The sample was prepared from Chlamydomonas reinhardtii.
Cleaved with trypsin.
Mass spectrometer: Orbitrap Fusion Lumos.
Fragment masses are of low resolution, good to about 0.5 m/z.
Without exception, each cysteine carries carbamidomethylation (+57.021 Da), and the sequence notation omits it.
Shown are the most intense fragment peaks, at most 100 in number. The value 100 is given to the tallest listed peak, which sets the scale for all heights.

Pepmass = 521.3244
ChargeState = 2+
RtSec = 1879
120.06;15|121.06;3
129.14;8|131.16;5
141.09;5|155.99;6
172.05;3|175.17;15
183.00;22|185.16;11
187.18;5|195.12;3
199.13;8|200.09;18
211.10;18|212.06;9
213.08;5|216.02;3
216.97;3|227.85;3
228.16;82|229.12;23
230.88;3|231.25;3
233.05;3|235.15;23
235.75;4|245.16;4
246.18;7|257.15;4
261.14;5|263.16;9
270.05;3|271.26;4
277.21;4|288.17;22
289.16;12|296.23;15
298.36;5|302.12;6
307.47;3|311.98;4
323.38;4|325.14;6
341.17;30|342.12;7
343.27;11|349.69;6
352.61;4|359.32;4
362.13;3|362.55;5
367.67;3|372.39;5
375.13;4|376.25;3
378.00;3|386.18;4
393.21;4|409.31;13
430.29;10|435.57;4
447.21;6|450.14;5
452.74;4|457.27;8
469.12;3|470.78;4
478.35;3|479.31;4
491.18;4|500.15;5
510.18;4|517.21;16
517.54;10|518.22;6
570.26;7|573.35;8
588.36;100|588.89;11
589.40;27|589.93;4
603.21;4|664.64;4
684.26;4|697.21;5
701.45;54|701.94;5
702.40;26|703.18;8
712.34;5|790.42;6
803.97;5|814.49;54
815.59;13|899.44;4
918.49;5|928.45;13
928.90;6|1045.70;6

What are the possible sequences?
1) LNLIASALAR [confident, 99%]

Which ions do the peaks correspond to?
175.17 = y1 | 200.09 = a2 | 211.10 = b2-NH3 | 228.16 = b2 | 246.18 = y2 | 341.17 = b3 | 359.32 = y3 | 430.29 = y4 | 517.21 = y5 | 588.36 = y6 | 701.45 = y7 | 814.49 = y8 | 815.59 = y8 isotope | 928.45 = y9

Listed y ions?
y1, y2, y3, y4, y5, y6, y7, y8 and y9.